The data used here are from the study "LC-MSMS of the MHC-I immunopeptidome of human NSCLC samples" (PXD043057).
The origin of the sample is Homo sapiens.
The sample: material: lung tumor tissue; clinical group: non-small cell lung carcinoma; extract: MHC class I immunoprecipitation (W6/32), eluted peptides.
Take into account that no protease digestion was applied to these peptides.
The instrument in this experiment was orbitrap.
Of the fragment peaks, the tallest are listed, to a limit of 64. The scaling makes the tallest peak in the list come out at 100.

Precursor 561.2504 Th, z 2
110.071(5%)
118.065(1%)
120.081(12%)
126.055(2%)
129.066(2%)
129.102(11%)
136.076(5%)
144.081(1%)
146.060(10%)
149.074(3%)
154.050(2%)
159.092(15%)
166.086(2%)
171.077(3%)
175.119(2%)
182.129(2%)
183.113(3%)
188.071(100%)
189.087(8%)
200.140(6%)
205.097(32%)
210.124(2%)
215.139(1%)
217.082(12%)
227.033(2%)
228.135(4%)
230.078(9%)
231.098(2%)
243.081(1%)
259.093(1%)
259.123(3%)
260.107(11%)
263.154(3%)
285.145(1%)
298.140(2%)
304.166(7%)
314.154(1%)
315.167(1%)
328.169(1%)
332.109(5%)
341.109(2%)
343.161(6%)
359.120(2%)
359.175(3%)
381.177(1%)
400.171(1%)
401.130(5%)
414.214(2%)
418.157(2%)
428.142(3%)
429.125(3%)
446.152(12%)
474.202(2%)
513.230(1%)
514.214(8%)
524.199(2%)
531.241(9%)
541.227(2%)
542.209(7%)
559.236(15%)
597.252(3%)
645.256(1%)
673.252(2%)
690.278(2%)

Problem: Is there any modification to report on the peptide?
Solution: No reportable modification.

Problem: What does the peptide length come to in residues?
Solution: The peptide has 9 residues.

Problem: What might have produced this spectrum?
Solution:
  SEDNIMQVW 99%

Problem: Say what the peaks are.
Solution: 205.097: y(1) +W; 304.166: y(2) +V; 217.082: b(2) +SE; 332.109: b(3) +D; 446.152: b(4) +N; 559.236: b(5) +I; 690.278: b(6) +M; 414.214: y(3)-H2O; 428.142: b(4)-H2O; 429.125: b(4)-NH3; 541.227: b(5)-H2O; 542.209: b(5)-NH3; 673.252: b(6)-NH3; 189.087: a(2); 418.157: a(4); 531.241: a(5); 341.109: internal-EDN-H2O; 343.161: internal-DNI; 359.120: internal-EDN; 359.175: internal-NIM; 474.202: internal-DNIM; 159.092: imm. W

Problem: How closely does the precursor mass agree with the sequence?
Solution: That is an error of +0.3 ppm, since the calculated m/z is 561.2502.

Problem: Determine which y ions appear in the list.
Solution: y1 and y2.

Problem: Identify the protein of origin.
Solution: Histone-binding protein RBBP4 (RBBP4, Q09028), residues 394 to 402.

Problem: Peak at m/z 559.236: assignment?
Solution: The ion observed at m/z 559.236 is b(5). It represents the first 5 residues (SEDNI), charge 1+.